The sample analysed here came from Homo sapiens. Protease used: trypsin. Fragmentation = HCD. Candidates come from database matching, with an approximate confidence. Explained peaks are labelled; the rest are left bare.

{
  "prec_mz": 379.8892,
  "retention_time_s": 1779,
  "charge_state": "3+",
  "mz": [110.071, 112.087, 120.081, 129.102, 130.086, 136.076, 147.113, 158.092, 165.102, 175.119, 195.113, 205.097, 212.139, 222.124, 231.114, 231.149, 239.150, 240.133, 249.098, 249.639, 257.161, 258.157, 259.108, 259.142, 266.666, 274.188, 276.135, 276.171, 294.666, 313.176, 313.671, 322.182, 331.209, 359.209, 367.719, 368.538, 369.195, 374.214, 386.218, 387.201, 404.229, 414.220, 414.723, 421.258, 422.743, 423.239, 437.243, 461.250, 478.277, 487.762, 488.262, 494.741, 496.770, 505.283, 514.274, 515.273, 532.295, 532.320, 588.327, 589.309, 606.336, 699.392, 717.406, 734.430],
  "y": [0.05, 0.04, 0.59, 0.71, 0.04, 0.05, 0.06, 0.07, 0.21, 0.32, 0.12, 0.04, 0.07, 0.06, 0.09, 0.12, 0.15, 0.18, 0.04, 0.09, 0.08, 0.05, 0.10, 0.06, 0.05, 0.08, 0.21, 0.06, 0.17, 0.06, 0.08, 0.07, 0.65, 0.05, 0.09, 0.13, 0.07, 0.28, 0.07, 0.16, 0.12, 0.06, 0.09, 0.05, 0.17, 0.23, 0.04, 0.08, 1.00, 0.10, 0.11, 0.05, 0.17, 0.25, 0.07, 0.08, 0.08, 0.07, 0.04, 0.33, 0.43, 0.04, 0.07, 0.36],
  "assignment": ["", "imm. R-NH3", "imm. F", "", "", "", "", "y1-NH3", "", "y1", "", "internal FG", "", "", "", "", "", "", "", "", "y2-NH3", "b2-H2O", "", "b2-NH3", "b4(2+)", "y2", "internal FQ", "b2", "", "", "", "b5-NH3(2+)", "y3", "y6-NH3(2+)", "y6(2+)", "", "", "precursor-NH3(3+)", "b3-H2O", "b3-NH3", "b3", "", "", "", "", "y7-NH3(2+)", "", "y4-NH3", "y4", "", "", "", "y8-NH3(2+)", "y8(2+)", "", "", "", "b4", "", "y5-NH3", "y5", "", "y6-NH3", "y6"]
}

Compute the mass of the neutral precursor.
From (m/z − 1.00728) × 3 we get 1136.646 Da.

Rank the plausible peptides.
KFQKQFGVR
Probability: 99%

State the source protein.
Eukaryotic translation initiation factor 3 subunit D (EIF3D, O15371), residues 139 to 147.

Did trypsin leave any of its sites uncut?
The chain stayed uncut after K1 and K4, which makes 2.

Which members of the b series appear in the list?
b2, b3 and b4.